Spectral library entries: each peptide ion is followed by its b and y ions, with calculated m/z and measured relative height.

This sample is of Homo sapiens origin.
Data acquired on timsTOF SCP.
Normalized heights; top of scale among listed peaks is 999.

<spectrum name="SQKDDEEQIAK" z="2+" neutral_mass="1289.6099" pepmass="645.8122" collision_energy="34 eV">
<mz>717.378 832.332 947.432 960.391 1073.475</mz>
<intensity>616 941 500 999 418</intensity>
<annotation>"y6" "b7" "y8" "b8" "b9"</annotation>
</spectrum>

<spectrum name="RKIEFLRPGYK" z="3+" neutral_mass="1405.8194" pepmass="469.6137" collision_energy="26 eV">
<mz>367.198 440.756 464.250 520.822 527.330 549.333 620.352 630.864 733.436 880.504 1009.547</mz>
<intensity>572 999 397 854 473 991 694 938 389 343 839</intensity>
<annotation>"y3" "y7^2+" "y4" "b8^2+" "b4" "b9^2+" "y5" "b10^2+" "y6" "y7" "y8"</annotation>
</spectrum>

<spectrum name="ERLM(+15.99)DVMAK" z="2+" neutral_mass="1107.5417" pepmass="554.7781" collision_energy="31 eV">
<mz>218.150 286.151 349.190 448.259 546.270 563.286 661.297 710.321 760.366 823.405 891.406 962.443</mz>
<intensity>854 630 989 854 747 921 776 979 999 349 844 834</intensity>
<annotation>"y2" "b2" "y3" "y4" "b4" "y5" "b5" "y6" "b6" "y7" "b7" "b8"</annotation>
</spectrum>

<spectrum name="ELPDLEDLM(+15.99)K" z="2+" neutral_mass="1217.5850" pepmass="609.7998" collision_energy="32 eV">
<mz>294.148 407.232 455.214 522.259 651.302 764.386 879.413 976.466 1072.487</mz>
<intensity>999 389 769 760 769 955 919 699 115</intensity>
<annotation>"y2" "y3" "b4" "y4" "y5" "y6" "y7" "y8" "b9"</annotation>
</spectrum>

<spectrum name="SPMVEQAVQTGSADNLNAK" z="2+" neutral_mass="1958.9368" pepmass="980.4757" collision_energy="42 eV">
<mz>332.193 415.201 544.244 559.320 672.302 674.347 743.339 745.384 842.408 889.437 970.466 990.485 1071.514 1118.544 1288.649</mz>
<intensity>628 999 539 437 736 526 335 377 275 251 401 443 419 317 515</intensity>
<annotation>"y3" "b4" "b5" "y5" "b6" "y6" "b7" "y7" "b8" "y9" "b9" "y10" "b10" "y11" "y13"</annotation>
</spectrum>